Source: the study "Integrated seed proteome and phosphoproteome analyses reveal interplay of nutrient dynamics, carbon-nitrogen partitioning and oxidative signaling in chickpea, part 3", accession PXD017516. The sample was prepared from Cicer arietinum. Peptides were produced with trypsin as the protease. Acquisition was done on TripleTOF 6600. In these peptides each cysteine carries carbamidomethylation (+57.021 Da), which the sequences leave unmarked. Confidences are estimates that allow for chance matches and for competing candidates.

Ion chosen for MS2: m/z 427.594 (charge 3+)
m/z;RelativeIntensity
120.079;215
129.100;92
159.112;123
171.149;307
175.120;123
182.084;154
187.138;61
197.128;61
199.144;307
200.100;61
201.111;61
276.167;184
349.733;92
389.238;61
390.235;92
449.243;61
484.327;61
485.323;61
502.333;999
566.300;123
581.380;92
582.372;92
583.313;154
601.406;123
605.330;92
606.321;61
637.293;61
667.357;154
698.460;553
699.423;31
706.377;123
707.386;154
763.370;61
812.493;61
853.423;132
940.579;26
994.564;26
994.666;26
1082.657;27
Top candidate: VVAAGANPVLITR (99%)
Modifications: none
Chemical formula: C57H101N17O16
Share of listed intensity explained: 59%
Bonds covered: 7 of 12
Order taken from the database: A3-A6
Peak annotations:
175.120  y1
276.167  y2
502.333  y4
601.406  y5
698.460  y6
349.733  y6^2
812.493  y7
199.144  b2
583.313  b7
484.327  y4-18
994.564  y10-17
566.300  b7-17
171.149  a2
197.128  internal-PV